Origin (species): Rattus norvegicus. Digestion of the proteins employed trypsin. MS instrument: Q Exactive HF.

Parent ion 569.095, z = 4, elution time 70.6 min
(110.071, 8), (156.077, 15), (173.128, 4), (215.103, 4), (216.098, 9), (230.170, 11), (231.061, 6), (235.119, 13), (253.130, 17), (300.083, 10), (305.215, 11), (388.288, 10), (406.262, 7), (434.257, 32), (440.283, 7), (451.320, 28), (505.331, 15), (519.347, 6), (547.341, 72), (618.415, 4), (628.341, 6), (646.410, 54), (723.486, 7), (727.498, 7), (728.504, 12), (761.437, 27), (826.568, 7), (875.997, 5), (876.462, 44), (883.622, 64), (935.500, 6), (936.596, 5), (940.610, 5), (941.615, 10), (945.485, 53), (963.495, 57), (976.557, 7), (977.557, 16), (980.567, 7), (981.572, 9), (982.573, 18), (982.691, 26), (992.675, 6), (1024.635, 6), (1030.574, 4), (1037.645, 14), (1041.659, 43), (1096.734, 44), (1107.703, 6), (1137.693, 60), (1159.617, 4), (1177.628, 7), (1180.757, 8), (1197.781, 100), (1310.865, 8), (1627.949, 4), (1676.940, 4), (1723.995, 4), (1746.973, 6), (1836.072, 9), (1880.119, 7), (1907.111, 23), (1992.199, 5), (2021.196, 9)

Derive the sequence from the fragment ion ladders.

The precursor ion at m/z 569.095 carries charge 4+, so its neutral mass is 2272.351 Da.

With water plus a proton (19.018) as the starting point, the y ladder from the C-terminus reads:
y1 451.320: +432.302 = K(+304.21)
y2 883.622: +432.302 = K(+304.21)
y3 982.691: +99.069 = V
y4 1096.734: +114.043 = N
y5 1197.781: +101.047 = T
y6 1310.865: +113.084 = L/I
y? 1627.949: +317.084 = a gap, not read here
Gap from the last y ion to MH+: 645.41 = a gap, not read here

b ions in order from the N-terminus, measured from a proton (1.007):
b1 434.257: +433.250 = E with the terminal +304.21
b2 547.341: +113.084 = L/I
b3 646.410: +99.069 = V
b4 761.437: +115.027 = D
b5 876.462: +115.025 = D
b6 963.495: +87.033 = S
b8 1177.628: +214.133 = tentatively L/I + T, order unknown

(+304.21)-ELVDDSITNVK(+304.21)K(+304.21) matches; calculated mass 2272.346 Da. The steps do not tell L from I, so the letters chosen there are not shown by the ladders.

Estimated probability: 0.99
Ions assigned: 215.103 internal-VD, 216.098 internal-TN, 231.061 internal-DD, 305.215 tag ion, 406.262 a1, 434.257 b1, 451.320 y1, 519.347 a2, 547.341 b2, 618.415 a3, 646.410 b3, 761.437 b4, 876.462 b5, 883.622 y2, 935.500 a6, 945.485 b6-H2O, 963.495 b6, 982.691 y3, 1096.734 y4, 1159.617 b8-H2O, 1177.628 b8, 1180.757 y5-NH3, 1197.781 y5, 1310.865 y6, 1627.949 y9